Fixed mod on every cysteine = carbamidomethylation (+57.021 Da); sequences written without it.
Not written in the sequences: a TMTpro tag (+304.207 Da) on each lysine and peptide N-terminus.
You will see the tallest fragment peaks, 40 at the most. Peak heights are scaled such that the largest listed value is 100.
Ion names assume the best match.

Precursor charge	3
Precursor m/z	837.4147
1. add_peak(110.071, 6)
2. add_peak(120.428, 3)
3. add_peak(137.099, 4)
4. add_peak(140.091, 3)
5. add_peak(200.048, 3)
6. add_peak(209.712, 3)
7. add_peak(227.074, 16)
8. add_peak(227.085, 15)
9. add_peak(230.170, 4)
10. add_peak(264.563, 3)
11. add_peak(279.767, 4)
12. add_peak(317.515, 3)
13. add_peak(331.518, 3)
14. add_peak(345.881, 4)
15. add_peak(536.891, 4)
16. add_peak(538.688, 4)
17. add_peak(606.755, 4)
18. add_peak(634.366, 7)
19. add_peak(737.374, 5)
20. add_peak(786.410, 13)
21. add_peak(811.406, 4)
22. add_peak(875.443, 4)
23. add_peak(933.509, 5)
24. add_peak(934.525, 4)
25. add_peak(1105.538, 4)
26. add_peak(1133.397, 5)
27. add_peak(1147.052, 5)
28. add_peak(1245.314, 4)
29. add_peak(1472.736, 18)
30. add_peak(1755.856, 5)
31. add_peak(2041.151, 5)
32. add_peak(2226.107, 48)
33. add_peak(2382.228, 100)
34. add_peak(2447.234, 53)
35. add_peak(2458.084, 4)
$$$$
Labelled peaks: y5+ 634.366 | y8+ 933.509 | y13+ 1472.736 | y16+ 1755.856 | b3-H2O+ 737.374
Candidate sequences:
1. M(+15.99)M(+15.99)RPGEPPTEDAVEALFQR [about even]

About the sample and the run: The protease used was trypsin. The experiment used Orbitrap Exploris 480 as its mass spectrometer. Where isotope peaks gave a fragment's charge, it was converted to its singly charged m/z.